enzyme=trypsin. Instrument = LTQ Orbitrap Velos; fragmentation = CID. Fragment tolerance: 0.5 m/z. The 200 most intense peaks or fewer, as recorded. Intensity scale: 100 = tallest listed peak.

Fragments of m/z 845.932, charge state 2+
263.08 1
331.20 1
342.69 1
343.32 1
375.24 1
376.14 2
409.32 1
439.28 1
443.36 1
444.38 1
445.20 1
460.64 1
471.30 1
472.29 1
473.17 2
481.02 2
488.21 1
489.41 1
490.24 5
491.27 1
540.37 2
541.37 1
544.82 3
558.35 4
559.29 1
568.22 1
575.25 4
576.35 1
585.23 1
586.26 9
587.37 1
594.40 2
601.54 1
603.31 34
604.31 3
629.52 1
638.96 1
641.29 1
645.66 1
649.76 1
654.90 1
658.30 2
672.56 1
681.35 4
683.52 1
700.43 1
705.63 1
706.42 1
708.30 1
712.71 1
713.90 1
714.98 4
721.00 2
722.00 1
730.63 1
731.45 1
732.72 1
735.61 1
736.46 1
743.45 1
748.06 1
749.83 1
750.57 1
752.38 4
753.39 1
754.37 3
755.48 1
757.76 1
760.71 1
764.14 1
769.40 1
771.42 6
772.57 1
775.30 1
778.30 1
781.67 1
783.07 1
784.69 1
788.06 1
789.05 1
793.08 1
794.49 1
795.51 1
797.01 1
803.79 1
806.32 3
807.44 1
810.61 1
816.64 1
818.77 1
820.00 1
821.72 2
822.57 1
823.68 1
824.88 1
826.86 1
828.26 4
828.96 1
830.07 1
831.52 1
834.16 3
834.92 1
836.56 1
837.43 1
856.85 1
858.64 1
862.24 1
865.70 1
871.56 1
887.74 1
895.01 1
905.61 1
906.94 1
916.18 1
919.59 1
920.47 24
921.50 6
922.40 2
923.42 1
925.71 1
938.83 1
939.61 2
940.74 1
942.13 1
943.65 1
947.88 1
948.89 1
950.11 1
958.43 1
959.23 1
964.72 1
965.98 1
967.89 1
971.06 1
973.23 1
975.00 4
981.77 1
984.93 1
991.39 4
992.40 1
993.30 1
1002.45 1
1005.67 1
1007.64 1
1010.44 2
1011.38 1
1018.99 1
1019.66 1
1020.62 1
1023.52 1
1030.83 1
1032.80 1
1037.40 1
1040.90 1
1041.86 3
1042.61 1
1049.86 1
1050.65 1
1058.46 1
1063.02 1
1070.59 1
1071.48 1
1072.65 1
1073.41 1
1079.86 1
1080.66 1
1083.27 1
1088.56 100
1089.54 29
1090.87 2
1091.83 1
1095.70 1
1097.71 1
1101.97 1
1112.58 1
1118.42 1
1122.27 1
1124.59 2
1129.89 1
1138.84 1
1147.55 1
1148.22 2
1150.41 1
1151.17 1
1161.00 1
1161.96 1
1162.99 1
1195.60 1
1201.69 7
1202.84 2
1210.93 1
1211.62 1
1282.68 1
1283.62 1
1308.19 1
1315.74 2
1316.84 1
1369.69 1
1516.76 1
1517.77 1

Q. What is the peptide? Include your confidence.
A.
* DFLNLPAPAASGQSFR [0.99]

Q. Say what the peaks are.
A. y11+ = 1088.56, b5+ = 603.31, y11+ isotope = 1089.54, y9+ = 920.47, b5-NH3+ = 586.26, y12+ = 1201.69, b7+ = 771.42, b4+ = 490.24, y14++ = 714.98, y10+ = 991.39, y7+ = 752.38, a5+ = 575.25, y6+ = 681.35, b7-NH3+ = 754.37, b5+ isotope = 604.31, y11++ = 544.82, y8-NH3+ = 806.32, b9+ = 939.61, y12+ isotope = 1202.84, y10+ isotope = 992.40, b9+ isotope = 940.74, b5-NH3+ isotope = 587.37, b7+ isotope = 772.57, y8-NH3+ isotope = 807.44, b7-NH3+ isotope = 755.48, b4+ isotope = 491.27

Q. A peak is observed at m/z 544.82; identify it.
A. Identity of m/z 544.82: y11++ - the last 11 residues (PAPAASGQSFR), charge 2+.

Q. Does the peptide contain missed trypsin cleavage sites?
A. None.

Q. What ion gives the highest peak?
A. m/z 1088.56 is identified as y11+, representing the last 11 residues (PAPAASGQSFR), charge 1+.